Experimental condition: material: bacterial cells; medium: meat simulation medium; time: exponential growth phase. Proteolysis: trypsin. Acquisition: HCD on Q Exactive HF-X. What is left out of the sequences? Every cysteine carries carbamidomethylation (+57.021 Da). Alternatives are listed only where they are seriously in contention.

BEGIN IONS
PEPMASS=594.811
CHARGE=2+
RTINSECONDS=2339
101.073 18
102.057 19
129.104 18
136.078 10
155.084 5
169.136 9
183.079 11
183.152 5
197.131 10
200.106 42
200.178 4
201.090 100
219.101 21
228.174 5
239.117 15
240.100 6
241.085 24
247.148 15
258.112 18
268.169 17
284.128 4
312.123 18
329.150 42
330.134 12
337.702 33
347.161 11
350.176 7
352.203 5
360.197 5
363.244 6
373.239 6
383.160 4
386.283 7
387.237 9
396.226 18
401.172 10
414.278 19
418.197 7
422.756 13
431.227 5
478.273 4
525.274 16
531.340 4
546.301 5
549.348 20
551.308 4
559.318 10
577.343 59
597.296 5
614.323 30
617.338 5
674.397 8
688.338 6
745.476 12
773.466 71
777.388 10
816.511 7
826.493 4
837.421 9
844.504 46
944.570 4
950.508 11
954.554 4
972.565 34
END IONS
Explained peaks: 837.42 [y(7)], 950.51 [y(8) +L], 239.12 [b(2) +TH], 352.20 [b(3) +L]
Peptide call: THLSFEVAER
Posterior probability: 0.60
Precursor neutral mass: 1187.607 Da